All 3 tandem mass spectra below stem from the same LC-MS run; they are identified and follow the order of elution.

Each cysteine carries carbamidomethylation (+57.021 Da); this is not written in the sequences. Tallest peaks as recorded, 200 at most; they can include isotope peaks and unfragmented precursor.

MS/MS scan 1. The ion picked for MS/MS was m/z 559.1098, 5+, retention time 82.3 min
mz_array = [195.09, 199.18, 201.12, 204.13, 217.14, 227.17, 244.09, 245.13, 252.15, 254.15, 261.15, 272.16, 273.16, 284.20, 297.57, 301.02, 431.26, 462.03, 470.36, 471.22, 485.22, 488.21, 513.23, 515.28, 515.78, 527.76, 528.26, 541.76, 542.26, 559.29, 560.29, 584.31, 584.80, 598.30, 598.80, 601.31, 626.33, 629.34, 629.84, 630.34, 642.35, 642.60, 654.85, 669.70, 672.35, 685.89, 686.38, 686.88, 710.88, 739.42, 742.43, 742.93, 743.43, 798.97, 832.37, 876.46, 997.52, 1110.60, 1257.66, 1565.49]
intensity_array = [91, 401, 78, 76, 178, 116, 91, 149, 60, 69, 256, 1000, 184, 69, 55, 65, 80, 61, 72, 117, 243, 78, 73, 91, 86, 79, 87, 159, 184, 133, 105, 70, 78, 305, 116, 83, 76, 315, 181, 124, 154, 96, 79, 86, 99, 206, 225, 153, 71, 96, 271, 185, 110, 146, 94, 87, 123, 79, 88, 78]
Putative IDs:
- LLGHNHIGSEHLLLGLLREEEGIGGK (prob. 90%)
Calculated monoisotopic mass: 2790.5141 Da
Intensity explained: 39%
Peak labels:
y2 204.13
y3 261.15
y5 431.26
y12 1257.66
y12++ 629.34
y13++ 685.89
y14++ 742.43
y15++ 798.97
y19+++ 669.70
b2 227.17
b3 284.20
b6 672.35
b11++ 598.30
b12++ 654.85
a2 199.18
b11++ iso1 598.80
y12++ iso1 629.84
y12++ iso2 630.34
y14++ iso1 742.93
y14++ iso2 743.43

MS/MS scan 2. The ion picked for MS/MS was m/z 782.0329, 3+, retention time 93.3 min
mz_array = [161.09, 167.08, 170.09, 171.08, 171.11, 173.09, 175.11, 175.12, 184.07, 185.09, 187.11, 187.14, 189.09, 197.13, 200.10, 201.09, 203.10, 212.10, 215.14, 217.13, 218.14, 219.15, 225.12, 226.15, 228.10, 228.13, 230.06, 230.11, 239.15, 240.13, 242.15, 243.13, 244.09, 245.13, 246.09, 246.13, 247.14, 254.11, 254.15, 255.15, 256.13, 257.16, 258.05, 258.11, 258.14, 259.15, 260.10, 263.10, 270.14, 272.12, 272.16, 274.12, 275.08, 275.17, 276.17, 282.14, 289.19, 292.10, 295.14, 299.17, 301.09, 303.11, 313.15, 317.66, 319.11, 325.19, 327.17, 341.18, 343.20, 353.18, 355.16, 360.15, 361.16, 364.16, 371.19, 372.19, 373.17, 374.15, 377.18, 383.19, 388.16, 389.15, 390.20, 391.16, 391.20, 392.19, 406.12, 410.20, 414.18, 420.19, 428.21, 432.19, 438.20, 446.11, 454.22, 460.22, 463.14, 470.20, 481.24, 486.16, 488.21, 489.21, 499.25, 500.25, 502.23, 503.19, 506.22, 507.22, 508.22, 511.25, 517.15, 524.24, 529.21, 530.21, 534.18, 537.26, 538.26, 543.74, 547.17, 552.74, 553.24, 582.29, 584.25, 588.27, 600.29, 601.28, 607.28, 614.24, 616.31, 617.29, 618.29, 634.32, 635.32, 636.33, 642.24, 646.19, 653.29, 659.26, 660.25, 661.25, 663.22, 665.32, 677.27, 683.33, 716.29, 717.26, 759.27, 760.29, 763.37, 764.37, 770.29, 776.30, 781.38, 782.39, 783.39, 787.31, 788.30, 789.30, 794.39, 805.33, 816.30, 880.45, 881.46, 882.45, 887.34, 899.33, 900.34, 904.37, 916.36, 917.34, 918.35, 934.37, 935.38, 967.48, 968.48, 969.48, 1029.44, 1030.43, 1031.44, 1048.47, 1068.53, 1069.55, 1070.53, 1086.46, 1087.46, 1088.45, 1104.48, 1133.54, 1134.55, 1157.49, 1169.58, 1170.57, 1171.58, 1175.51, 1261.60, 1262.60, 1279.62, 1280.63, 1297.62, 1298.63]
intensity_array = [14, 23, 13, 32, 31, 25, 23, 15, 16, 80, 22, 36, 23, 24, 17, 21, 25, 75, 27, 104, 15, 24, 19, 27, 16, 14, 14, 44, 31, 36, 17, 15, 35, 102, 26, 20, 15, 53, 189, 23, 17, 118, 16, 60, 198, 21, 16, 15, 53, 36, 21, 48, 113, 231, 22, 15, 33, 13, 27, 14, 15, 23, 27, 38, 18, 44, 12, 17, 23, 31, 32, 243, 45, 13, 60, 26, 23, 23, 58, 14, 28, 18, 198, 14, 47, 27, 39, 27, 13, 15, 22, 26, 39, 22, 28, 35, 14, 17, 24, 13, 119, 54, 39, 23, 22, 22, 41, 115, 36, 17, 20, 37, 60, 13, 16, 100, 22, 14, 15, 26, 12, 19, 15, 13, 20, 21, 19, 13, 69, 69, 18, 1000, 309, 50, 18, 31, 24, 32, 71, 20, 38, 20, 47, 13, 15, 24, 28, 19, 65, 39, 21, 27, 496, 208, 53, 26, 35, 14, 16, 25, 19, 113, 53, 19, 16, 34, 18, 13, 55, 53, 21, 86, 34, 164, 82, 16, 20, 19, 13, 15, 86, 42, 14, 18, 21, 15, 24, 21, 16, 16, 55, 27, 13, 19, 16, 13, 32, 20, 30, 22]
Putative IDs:
- GTICNMGAELGATTSVFPFDQK (prob. 99%)
Calculated monoisotopic mass: 2343.0875 Da
Intensity explained: 69%
Peak labels:
y2 275.17
y3 390.20
y4 537.26
y5 634.32
y5++ 317.66
y7 880.45
y8 967.48
y9 1068.53
y10 1169.58
y12 1297.62
b3 272.16
b4 432.19
b6 677.27
b8 805.33
b9 934.37
b11 1104.48
b12 1175.51
y2-H2O 257.16
y2-NH3 258.14
y3-H2O 372.19
y3-NH3 373.17
y5-H2O 616.31
y5-NH3 617.29
y6-H2O 763.37
y12-H2O 1279.62
b3-H2O 254.15
b4-H2O 414.18
b5-NH3 529.21
b6-H2O 659.26
b6-NH3 660.25
b7-NH3 717.26
b8-H2O 787.31
b8-NH3 788.30
b9-H2O 916.36
b9-NH3 917.34
b10-H2O 1029.44
b11-H2O 1086.46
b11-NH3 1087.46
b12-H2O 1157.49
internal TS-CO 161.09
internal TS-H2O 171.08
internal LG 171.11
internal AT 173.09
internal TT-CO 175.11
internal TT-H2O 185.09
internal SV 187.11
internal TI-CO 187.14
internal TS 189.09
internal TI-H2O 197.13
internal AE 201.09
internal TT 203.10
internal GAT-H2O 212.10
internal TI 215.14
internal FP-CO 217.13
internal VF-CO 219.15
internal EL-H2O 225.12
internal GAT 230.11
internal LGA 242.15
internal EL 243.13
internal DQ 244.09
internal FP 245.13
internal NM 246.09
internal IC-CO 246.13
internal VF 247.14
internal GAE 258.11
internal MGA 260.10
internal FD 263.10
internal IC 274.12
internal CN 275.08
internal NMG 303.11
internal LGAT 343.20
internal PFD 360.15
internal GAEL 371.19
internal NMGA 374.15
internal ICN 388.16
internal MGAE 389.15
internal FDQ 391.16
internal FPF 392.19
internal CNM 406.12
internal CNMG 463.14
internal PFDQ 488.21
internal TICN 489.21
internal FPFD 507.22
internal FP-CO iso1 218.14
b3-H2O iso1 255.15
y2-NH3 iso1 259.15
y2 iso1 276.17
internal PFD iso1 361.16
y3 iso1 391.20
internal FPFD iso1 508.22
y4 iso1 538.26
y5-NH3 iso1 618.29
y5 iso1 635.32
y5 iso2 636.33
b6-NH3 iso1 661.25
b8-NH3 iso1 789.30
y7 iso1 881.46
b9-NH3 iso1 918.35
b9 iso1 935.38
y8 iso1 968.48
b11-NH3 iso1 1088.45
y12-H2O iso1 1280.63
y12 iso1 1298.63

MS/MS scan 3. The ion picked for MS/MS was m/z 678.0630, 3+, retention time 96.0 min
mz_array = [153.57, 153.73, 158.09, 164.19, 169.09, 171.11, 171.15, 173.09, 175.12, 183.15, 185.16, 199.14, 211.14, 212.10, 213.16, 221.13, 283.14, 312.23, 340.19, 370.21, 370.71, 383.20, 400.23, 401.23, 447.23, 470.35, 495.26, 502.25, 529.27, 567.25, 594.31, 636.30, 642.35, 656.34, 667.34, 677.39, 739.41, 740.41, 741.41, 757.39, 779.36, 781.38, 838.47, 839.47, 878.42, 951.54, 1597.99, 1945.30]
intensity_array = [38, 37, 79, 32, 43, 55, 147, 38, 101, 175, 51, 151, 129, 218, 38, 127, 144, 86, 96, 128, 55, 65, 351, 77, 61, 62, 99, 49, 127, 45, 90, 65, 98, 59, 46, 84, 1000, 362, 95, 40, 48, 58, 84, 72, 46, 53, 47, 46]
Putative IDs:
- VVIVSNELGLGLVPLEPAGR (prob. 90%)
Calculated monoisotopic mass: 2031.1728 Da
Intensity explained: 67%
Peak labels:
y1 175.12
y4 400.23
y5 529.27
y6 642.35
y7 739.41
y7++ 370.21
y8 838.47
b2 199.14
b3 312.23
y1-NH3 158.09
y4-NH3 383.20
a2 171.15
internal PA 169.09
internal LG 171.11
internal PL-CO 183.15
internal VI-CO 185.16
internal PL 211.14
internal VI 213.16
y7++ iso1 370.71
y4 iso1 401.23
y7 iso1 740.41
y7 iso2 741.41
y8 iso1 839.47

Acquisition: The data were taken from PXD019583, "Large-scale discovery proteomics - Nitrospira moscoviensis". Sample organism: Nitrospira moscoviensis. Soluble proteins: bead/sonication lysis, TCA precipitation, urea, DTT/IAM, trypsin, high pH RP fractionation (8 fractions). Membranes: French press, ultracentrifugation, DDM solubilisation, LysC/trypsin/chymotrypsin digests, Oasis HLB. Nano-LC DDA on Q Exactive Plus, duplicate injections. Recorded for this sample: run type: fraction series; strain: M-1; genome: NZ_CP011801.1; material: cells; medium: NOB mineral salts medium with nitrite; setting: membrane bioreactor, steady state; extract: soluble protein fraction, high pH reversed-phase fractionated; fraction: high pH fraction 6. Proteins were cut into peptides with trypsin.